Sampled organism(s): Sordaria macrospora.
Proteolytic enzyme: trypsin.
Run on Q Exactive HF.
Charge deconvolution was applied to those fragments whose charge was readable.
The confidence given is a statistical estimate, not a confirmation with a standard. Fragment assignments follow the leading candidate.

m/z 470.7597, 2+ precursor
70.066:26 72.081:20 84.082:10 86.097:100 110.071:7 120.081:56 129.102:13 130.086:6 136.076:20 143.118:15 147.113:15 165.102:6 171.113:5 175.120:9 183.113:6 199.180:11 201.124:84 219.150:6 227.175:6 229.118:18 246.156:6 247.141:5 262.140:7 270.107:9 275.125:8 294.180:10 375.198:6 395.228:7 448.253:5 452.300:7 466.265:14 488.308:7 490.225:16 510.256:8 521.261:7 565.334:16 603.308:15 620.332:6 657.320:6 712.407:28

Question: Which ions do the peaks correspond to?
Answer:
y1 147.113
y2 294.180
y3 395.228
y4 466.265
y5 565.334
y6 712.407
b2 229.118
y1-H2O 129.102
y1-NH3 130.086
y4-H2O 448.253
a2 201.124
int. VA-CO 143.118
int. VA 171.113
immonium V 72.081
immonium K-NH3 84.082
immonium L/I 86.097
immonium F 120.081

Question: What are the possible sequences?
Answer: DLFVATFK (99%)